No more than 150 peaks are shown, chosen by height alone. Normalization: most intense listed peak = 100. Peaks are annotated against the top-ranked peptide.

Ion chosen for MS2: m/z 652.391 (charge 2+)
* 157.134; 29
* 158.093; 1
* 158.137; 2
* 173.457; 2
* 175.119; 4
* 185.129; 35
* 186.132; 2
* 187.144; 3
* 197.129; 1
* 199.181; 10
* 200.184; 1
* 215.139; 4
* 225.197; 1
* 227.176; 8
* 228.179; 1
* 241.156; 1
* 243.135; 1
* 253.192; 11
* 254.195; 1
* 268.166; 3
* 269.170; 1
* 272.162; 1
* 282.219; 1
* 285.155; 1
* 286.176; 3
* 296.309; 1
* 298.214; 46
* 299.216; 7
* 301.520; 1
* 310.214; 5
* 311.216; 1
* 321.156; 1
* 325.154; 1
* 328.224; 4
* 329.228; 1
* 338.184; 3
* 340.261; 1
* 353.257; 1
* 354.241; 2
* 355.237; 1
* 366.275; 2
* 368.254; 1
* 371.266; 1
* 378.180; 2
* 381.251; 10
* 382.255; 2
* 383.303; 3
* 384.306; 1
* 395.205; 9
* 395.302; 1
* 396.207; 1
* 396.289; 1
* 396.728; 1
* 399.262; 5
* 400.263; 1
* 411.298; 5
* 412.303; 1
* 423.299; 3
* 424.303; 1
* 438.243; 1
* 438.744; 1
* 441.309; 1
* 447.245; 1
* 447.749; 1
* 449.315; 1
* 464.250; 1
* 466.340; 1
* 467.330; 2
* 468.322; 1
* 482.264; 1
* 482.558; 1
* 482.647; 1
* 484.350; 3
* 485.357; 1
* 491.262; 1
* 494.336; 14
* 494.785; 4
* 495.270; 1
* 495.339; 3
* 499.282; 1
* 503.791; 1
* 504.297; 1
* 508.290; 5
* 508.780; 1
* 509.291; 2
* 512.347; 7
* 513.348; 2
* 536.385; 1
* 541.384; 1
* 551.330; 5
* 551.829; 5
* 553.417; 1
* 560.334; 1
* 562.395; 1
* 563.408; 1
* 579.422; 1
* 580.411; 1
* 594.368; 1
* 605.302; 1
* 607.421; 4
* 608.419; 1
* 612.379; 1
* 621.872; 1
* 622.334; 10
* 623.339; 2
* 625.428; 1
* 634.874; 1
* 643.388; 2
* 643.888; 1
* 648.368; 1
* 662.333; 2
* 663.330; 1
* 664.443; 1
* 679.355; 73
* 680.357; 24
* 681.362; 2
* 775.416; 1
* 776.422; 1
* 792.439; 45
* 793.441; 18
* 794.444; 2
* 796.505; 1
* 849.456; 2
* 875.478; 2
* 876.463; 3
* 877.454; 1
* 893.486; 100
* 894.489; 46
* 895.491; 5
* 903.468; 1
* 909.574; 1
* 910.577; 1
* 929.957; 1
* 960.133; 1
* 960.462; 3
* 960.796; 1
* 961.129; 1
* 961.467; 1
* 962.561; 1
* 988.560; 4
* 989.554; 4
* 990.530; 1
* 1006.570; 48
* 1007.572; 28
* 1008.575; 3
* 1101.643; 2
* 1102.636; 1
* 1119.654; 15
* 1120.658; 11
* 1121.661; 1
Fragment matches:
* 893.486 = y8
* 679.355 = y6
* 1006.570 = y9
* 894.489 = y8 isotope
* 298.214 = b3
* 792.439 = y7
* 185.129 = b2
* 157.134 = a2
* 1007.572 = y9 isotope
* 680.357 = y6 isotope
* 793.441 = y7 isotope
* 1119.654 = y10
* 494.336 = b5-H2O
* 1120.658 = y10 isotope
* 199.181 = int(LL-CO)
* 622.334 = y5
* 395.205 = y3
* 227.176 = int(LL)
* 299.216 = b3 isotope
* 512.347 = b5
* 310.214 = int(LLT-H2O)
* 895.491 = y8 2nd isotope
* 551.330 = y10-H2O++
* 551.829 = y10-H2O++ isotope
* 411.298 = b4
* 508.290 = y4
* 328.224 = int(LLT)
* 175.119 = y1
* 989.554 = y9-H2O isotope
* 988.560 = y9-H2O
* 607.421 = b6-H2O
* 494.785 = y9-H2O++
* 215.139 = int(LT)
* 1008.575 = y9 2nd isotope
* 383.303 = a4
* 495.339 = b5-H2O isotope
* 338.184 = y2
* 876.463 = y8-NH3
* 187.144 = int(LT-CO)
* 484.350 = a5
* 186.132 = b2 isotope
* 643.388 = precursor-H2O++
* 794.444 = y7 2nd isotope
* 623.339 = y5 isotope
* 509.291 = y4 isotope
* 875.478 = y8-H2O
* 662.333 = y6-NH3
* 158.137 = a2 isotope
* 1101.643 = y10-H2O
* 681.362 = y6 2nd isotope
* 378.180 = y3-NH3
* 513.348 = b5 isotope
* 447.245 = y8++
* 643.888 = precursor-H2O++ isotope
* 775.416 = y7-NH3
* 438.243 = y8-H2O++
* 608.419 = b6-H2O isotope
* 396.207 = y3 isotope
* 412.303 = b4 isotope
* 1121.661 = y10 2nd isotope
* 200.184 = int(LL-CO) isotope
* 197.129 = int(LT-H2O)
* 503.791 = y9++
* 441.309 = int(LLLT)
* 311.216 = int(LLT-H2O) isotope
* 625.428 = b6
* 491.262 = y4-NH3
* 340.261 = int(LLL)
* 447.749 = y8++ isotope
* 605.302 = y5-NH3
* 285.155 = int(LGN)
* 663.330 = y6-NH3 isotope
* 485.357 = a5 isotope
* 329.228 = int(LLT) isotope
* 438.744 = y8-H2O++ isotope
* 384.306 = a4 isotope
* 158.093 = y1-NH3
* 396.728 = y7++
* 321.156 = y2-NH3
* 228.179 = int(LL) isotope
* 664.443 = b7-H2O
* 776.422 = y7-NH3 isotope
* 504.297 = y9++ isotope
* 560.334 = y10++
* 910.577 = b9 isotope
* 909.574 = b9
* 272.162 = int(TLG)
What it could be:
#1 ALLLTLGNLGYR: 0.99
Modified residues: none | Chemical formula: C60H102N16O16 | Explained intensity: 89% | Bond coverage: 10 of 11 | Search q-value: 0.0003

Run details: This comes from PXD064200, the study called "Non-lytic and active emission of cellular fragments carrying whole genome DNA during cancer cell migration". Species sampled: Mus musculus. The proteins had been digested by trypsin. MS/MS acquired on Orbitrap Fusion.